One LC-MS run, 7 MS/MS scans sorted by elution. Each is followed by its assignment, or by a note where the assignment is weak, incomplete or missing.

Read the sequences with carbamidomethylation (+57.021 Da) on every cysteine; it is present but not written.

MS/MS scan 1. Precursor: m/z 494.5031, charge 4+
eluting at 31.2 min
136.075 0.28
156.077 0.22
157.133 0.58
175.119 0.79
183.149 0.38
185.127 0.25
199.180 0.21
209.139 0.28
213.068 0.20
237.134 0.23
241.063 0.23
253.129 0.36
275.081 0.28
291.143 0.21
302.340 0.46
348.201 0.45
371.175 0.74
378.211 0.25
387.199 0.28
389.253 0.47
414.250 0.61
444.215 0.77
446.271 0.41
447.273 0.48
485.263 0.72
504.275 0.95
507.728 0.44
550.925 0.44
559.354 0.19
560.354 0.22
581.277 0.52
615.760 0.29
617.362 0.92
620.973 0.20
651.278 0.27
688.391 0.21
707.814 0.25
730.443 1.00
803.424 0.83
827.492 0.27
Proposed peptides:
  IPIHVLASETSNMHGPDR with an M+1 precursor | confident
Source protein: Beta adaptin (QR46_1580, A0A132NWF1)
Assignments:
ion	m/z
y1	175.119
a2	183.149
y5++	291.143
int(PIH)	348.201
y3	387.199
y4	444.215
int(PIHV)	447.273
y9++	507.728
y15+++	550.925
b5	560.354
y5	581.277
y11++	615.760
y17+++	620.973
y12++	651.278
y13++	707.814

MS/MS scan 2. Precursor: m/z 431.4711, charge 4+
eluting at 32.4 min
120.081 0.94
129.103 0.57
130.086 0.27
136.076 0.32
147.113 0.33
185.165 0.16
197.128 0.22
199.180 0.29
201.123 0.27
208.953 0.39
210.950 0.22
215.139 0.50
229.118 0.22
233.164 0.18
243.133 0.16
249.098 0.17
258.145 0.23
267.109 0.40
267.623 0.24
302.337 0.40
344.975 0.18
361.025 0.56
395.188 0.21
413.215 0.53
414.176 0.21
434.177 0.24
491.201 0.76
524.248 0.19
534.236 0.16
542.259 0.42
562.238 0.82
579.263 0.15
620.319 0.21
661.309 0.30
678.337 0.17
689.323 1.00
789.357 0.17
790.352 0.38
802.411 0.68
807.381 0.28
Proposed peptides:
  QGHQGAVEILFEHEK with an M+1 precursor | confident
Assignments:
ion	m/z
immonium F	120.081
y1-H2O	129.103
y1-NH3	130.086
y1	147.113
int(VE-CO)	201.123
int(EI-CO)	215.139
int(VE)	229.118
int(EI)	243.133
int(EH-H2O)	249.098
y2-H2O	258.145
int(EH)	267.109
b8-H2O++	395.188
y3	413.215
int(FEH)	414.176
b4-NH3	434.177
b5-NH3	491.201
y4-H2O	524.248
y4	542.259
b6-NH3	562.238
b6	579.263
b7-NH3	661.309
b7	678.337
y5	689.323
b8-H2O	789.357
b8-NH3	790.352
y6	802.411
b8	807.381

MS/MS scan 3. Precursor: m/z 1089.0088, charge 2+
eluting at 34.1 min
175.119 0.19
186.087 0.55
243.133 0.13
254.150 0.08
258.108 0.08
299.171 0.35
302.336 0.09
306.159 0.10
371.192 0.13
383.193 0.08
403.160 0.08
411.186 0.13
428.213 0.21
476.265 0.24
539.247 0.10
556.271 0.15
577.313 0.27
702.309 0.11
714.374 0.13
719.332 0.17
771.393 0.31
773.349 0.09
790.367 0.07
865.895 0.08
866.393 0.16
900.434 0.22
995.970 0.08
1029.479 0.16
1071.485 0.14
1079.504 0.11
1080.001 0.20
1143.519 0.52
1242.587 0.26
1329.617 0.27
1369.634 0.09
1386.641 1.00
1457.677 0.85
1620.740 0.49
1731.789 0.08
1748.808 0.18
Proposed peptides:
  ANLEQYAGSVNEEGHTGLMR with an M+1 precursor | confident
Assignments:
ion	m/z
y1	175.119
b2	186.087
int(LE)	243.133
int(EQ)	258.108
b3	299.171
y2	306.159
int(LEQ)	371.192
b4-NH3	411.186
b4	428.213
y4	476.265
b5-NH3	539.247
b5	556.271
y5	577.313
b6-NH3	702.309
y6	714.374
b6	719.332
y7	771.393
b7-NH3	773.349
b7	790.367
y16-H2O++	865.895
y16-NH3++	866.393
y8	900.434
y18++	995.970
y9	1029.479
prec-H2O++	1079.504
prec-NH3++	1080.001
y10	1143.519
y11	1242.587
y12	1329.617
y13	1386.641
y14	1457.677
y15	1620.740
y16	1748.808

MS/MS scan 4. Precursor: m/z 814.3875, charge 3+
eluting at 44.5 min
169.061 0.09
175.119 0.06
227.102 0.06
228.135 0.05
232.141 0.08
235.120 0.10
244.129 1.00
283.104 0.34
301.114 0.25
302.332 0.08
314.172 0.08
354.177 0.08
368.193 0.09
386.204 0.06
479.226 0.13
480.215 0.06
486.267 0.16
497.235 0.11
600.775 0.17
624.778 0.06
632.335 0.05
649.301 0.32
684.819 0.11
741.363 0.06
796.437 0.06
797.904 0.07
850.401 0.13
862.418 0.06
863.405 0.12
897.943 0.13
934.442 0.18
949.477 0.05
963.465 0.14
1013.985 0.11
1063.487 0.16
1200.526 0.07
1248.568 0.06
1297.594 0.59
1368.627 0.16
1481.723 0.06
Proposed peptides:
  EGNLTMAELLAPHEAGMTNVEGR with an M+1 precursor | confident
Assignments:
ion	m/z
b2-H2O	169.061
y1	175.119
int(NL)	228.135
y2	232.141
int(PH)	235.120
b3-H2O	283.104
b3	301.114
int(AEL)	314.172
int(GNLT)	386.204
b5-H2O	497.235
y11++	600.775
y12++	649.301
y13++	684.819
y14++	741.363
y15++	797.904
y16++	862.418
y8	863.405
y17++	897.943
y9	934.442
y18++	963.465
y19++	1013.985
y10	1063.487
y12	1297.594
y13	1368.627
y14	1481.723

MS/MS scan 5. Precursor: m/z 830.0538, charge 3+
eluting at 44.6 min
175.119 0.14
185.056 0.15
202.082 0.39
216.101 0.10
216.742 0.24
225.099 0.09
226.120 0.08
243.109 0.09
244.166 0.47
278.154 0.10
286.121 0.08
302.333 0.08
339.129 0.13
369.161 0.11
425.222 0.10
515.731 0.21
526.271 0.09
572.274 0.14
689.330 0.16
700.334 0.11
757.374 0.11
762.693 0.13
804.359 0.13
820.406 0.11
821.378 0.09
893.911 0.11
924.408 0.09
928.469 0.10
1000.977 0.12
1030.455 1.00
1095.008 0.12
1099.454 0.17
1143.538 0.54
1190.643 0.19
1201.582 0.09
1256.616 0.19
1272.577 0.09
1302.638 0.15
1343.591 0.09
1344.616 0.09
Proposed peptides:
  SNPGMTLAEADKEIPEDYTFMK with an M+1 precursor | confident
Assignments:
ion	m/z
b2-NH3	185.056
b2	202.082
y2	278.154
int(PGM)	286.121
b4-NH3	339.129
y3	425.222
y8++	515.731
y4	526.271
y9++	572.274
y5	689.330
y20+++	762.693
y6	804.359
y15++	893.911
y17++	1000.977
y8	1030.455
y19++	1095.008
y9	1143.538
y10	1272.577
b13	1344.616

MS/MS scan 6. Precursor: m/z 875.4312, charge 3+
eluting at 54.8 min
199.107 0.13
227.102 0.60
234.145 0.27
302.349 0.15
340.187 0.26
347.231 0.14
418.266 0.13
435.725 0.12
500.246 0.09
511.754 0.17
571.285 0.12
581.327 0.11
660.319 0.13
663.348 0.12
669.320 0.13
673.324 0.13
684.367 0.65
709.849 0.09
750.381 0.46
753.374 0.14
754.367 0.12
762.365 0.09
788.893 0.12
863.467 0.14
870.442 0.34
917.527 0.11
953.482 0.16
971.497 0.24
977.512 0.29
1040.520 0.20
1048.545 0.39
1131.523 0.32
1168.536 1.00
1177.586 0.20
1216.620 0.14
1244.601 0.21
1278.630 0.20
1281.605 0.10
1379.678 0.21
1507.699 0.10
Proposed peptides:
  RIDDAIWTCITTEANLSNMALSK with an M+1 precursor | confident
Assignments:
ion	m/z
y2	234.145
y3	347.231
y4	418.266
b7++	435.725
b4	500.246
b5	571.285
y6	663.348
b11++	673.324
b6	684.367
y7	750.381
y8	863.467
b7	870.442
b8-H2O	953.482
b8	971.497
y9	977.512
y10	1048.545
b9	1131.523
y21-H2O++	1168.536
y11	1177.586
a10	1216.620
b10	1244.601
y12	1278.630
y13	1379.678

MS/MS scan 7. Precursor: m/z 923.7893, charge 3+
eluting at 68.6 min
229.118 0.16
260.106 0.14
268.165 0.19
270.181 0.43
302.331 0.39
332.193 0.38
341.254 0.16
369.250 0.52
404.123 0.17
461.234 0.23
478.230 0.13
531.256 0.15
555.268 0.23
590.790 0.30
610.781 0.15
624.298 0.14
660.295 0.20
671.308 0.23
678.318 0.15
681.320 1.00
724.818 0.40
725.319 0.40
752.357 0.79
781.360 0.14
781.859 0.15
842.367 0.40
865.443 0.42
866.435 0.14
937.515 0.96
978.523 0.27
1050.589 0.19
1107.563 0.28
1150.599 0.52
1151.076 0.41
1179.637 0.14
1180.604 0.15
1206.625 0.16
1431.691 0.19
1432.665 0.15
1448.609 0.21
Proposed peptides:
  GGTALMM[Oxidation]AAAHGYAEIVELLAGYEGGAK with an M+2 precursor | likely
  GGTALM[Oxidation]MAAAHGYAEIVELLAGYEGGAK with an M+2 precursor | unlikely
Assignments, assuming the first:
ion	m/z
y4	332.193
y5	461.234
b6	531.256
y6	624.298
b14++	660.295
y7	681.320
b15++	724.818
b15++ 13C	725.319
y8	752.357
b16++	781.360
b16++ 13C	781.859
y9	865.443
y10	978.523
y11	1107.563
y12	1206.625

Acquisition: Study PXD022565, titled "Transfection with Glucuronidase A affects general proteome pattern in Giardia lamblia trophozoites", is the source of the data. This one is from Giardia duodenalis assemblage B. Recorded for this sample: strain: WBC6; material: trophozoites; genotype: wild type (untransfected); medium: modified TYI-S-33. The sample was digested using trypsin. Precursors were fragmented using HCD; instrument: Q Exactive HF.